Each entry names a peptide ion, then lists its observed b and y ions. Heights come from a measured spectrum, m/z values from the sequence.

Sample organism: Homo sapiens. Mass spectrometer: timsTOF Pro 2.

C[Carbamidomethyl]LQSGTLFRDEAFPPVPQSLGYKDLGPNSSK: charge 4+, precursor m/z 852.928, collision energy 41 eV
-----
274.12,77 b2
321.18,53 y3
402.18,44 b3
489.21,14 b4
532.27,77 y5
546.23,6 b5
589.29,42 y6
647.28,71 b6
689.82,80 b12^2+
702.38,27 y7
795.91,93 y15^2+
817.41,92 y8
893.97,100 y17^2+
907.43,44 b8
942.50,96 y18^2+
945.50,25 y9
1016.03,57 y19^2+
1051.55,6 y20^2+
1165.58,44 y11
1178.56,45 b10
1365.70,30 y13
1525.71,18 b13
-----

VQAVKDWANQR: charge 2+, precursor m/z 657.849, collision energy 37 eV
-----
299.17,100 b3
417.22,23 y3
488.26,51 y4
641.36,52 b6
674.34,48 y5
789.36,46 y6
917.46,76 y7
1016.53,34 y8
1087.56,21 y9
-----

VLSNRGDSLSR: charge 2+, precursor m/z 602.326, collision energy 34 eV
-----
462.27,60 y4
577.29,69 y5
627.36,28 b6
634.32,62 y6
742.38,79 b7
829.42,40 b8
942.50,100 b9
1029.53,60 b10
-----

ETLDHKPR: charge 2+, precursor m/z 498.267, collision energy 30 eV
-----
272.17,48 y2
537.33,41 y4
596.27,39 b5
652.35,85 y5
724.36,49 b6
765.44,100 y6
-----

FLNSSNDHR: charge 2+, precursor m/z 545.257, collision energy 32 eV
-----
312.18,100 y2
549.27,45 b5
628.28,76 y5
715.31,50 y6
829.35,50 y7
942.44,38 y8
-----

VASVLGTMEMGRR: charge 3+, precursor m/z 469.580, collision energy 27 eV
-----
331.22,76 y2
440.71,59 y7^2+
469.22,56 y8^2+
525.76,92 y9^2+
575.30,55 y10^2+
618.81,100 y11^2+
648.32,42 y5
654.33,56 y12^2+
779.37,21 y6
937.43,44 y8
1050.52,31 y9
-----

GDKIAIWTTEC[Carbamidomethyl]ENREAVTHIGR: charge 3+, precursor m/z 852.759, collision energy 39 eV
-----
414.23,43 b4
485.27,34 b5
576.82,55 y10^2+
583.33,38 y5
598.36,55 b6
721.35,100 y12^2+
784.44,27 b7
836.40,77 y14^2+
885.48,48 b8
886.92,59 y15^2+
979.96,42 y16^2+
986.53,31 b9
987.47,6 b17^2+
1036.50,50 y17^2+
1038.00,52 b18^2+
1072.02,42 y18^2+
1128.56,35 y19^2+
-----

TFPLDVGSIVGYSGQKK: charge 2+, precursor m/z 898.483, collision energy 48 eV
-----
275.21,55 y2
346.18,60 b3
459.26,65 b4
460.29,77 y4
547.32,100 y5
574.29,54 b5
673.36,95 b6
710.38,62 y6
730.38,40 b7
767.40,73 y7
866.47,87 y8
979.56,75 y9
1029.56,34 b10
1066.59,79 y10
1123.61,46 y11
1222.68,28 y12
1249.65,47 b12
1337.71,63 y13
1450.79,20 y14
1547.84,11 y15
-----

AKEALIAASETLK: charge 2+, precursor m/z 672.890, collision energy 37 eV
-----
329.18,50 b3
361.24,54 y3
400.22,35 b4
490.29,44 y4
513.30,19 b5
626.39,47 b6
648.36,44 y6
719.39,28 y7
768.46,39 b8
832.48,100 y8
855.49,55 b9
945.56,38 y9
1016.60,59 y10
1145.64,39 y11
-----

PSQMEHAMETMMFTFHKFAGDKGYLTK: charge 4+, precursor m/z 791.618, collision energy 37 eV
-----
355.65,67 b6^2+
391.17,100 b7^2+
521.21,60 b9^2+
571.73,48 b10^2+
573.23,27 b5
637.25,25 b11^2+
682.87,29 y12^2+
709.42,32 y6
710.29,15 b6
756.40,55 y13^2+
781.33,35 b7
826.83,33 b14^2+
880.46,57 y15^2+
881.47,48 y8
945.98,35 y16^2+
968.90,59 b16^2+
1011.50,49 y17^2+
1041.41,34 b9
1062.03,31 y18^2+
1099.58,11 y10
1126.55,23 y19^2+
1227.67,31 y11
1364.73,24 y12
1612.85,5 y14
-----

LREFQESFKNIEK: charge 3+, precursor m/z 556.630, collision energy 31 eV
-----
276.16,23 y2
389.24,44 y3
399.24,26 b3
433.24,6 y7^2+
497.76,40 y8^2+
503.28,47 y4
546.30,76 b4
561.79,49 y9^2+
583.30,62 b9^2+
631.38,67 y5
640.33,56 b10^2+
674.36,44 b5
696.87,46 b11^2+
761.39,100 b12^2+
778.45,40 y6
803.40,21 b6
865.48,36 y7
890.44,12 b7
994.52,5 y8
1037.51,27 b8
1165.60,32 b9
-----